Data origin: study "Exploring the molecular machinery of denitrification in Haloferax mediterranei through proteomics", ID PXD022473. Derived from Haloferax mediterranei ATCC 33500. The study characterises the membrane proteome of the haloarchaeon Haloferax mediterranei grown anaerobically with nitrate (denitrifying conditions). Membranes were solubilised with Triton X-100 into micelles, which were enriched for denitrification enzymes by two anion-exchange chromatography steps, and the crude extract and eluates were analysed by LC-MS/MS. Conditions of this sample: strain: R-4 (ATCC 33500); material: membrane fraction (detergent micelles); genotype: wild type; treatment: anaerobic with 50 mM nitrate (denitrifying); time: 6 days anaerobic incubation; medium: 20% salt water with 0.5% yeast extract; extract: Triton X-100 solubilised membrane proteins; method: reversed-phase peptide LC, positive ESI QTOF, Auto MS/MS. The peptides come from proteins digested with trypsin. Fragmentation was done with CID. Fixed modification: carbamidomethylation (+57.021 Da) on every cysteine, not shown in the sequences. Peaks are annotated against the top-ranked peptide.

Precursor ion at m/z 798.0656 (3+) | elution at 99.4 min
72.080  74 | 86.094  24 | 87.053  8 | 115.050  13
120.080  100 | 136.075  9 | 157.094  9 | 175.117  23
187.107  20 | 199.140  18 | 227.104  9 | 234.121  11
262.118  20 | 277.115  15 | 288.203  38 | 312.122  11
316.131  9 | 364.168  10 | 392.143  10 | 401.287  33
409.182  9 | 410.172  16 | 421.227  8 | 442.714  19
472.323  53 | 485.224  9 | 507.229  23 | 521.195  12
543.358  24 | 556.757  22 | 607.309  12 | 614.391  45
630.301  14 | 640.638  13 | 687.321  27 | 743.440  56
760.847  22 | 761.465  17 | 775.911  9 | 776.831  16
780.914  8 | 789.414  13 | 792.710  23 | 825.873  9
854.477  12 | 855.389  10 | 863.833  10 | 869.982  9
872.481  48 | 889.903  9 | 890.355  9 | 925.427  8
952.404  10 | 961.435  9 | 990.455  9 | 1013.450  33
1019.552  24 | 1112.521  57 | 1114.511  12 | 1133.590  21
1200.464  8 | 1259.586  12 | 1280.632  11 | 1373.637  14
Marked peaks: 175.117: y1 | 288.203: y2 | 401.287: y3 | 472.323: y4 | 543.358: y5 | 614.391: y6 | 743.440: y7 | 872.481: y8 | 1019.552: y9 | 1133.590: y10 | 442.714: b8(2+) | 1013.450: b9 | 507.229: b9(2+) | 1112.521: b10 | 556.757: b10(2+) | 1259.586: b11 | 630.301: b11(2+) | 1373.637: b12 | 687.321: b12(2+) | 760.847: b13(2+) | 889.903: b15(2+) | 925.427: b16(2+) | 854.477: y8-H2O | 952.404: b17-NH3(2+) | 187.107: a2 | 227.104: internal PE | 262.118: internal FN | 277.115: internal FE | 72.080: immonium V | 86.094: immonium L/I | 120.080: immonium F
Possible peptides:
1) DVTRPEGEEVFNFEEAAAILR (very strong)
Modifications: none
Formula: C105H162N28O36
Calculated mass: 2391.1707 Da
Mass error: +1.8 ppm
Explained intensity: 71%
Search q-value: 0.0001